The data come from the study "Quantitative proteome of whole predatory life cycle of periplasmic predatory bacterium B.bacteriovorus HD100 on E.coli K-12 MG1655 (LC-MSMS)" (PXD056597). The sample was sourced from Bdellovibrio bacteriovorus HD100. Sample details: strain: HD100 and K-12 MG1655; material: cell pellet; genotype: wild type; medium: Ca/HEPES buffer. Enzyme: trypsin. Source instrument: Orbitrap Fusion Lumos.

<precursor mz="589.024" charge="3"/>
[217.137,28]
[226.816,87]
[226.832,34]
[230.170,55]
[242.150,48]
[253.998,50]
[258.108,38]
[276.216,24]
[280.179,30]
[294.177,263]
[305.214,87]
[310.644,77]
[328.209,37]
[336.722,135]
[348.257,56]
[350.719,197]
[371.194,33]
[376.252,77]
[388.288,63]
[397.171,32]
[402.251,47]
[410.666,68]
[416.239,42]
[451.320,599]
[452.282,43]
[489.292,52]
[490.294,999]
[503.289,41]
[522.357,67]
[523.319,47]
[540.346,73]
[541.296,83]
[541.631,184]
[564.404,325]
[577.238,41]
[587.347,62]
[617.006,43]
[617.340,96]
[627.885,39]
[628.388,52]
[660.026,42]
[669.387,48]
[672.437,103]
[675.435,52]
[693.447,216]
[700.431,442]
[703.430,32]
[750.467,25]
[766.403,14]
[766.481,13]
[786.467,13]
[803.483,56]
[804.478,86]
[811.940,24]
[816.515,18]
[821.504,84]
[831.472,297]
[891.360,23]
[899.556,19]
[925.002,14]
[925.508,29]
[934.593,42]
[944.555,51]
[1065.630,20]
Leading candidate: [TMTpro]-ANPLMLQEIK[TMTpro] (confidence 99%)
Elemental formula: C67[13C]14H139N15[15N]4O21S
Bonds covered: 9 of 9
Source protein: Methionyl-tRNA formyltransferase (fmt, Q6MJL7)
Neutral mass: 1764.050 Da
Order not shown by the fragments: none
Labelled peaks:
  451.320 y1
  564.404 y2
  693.447 y3
  821.504 y4
  934.593 y5
  1065.630 y6
  376.252 b1
  490.294 b2
  587.347 b3
  700.431 b4
  831.472 b5
  944.555 b6
  675.435 y3-H2O
  804.478 y4-NH3
  402.251 y4-H2O 2+
  348.257 a1
  672.437 a4
  242.150 internal LQ
  258.108 internal QE
  371.194 internal LQE
  305.214 whole tag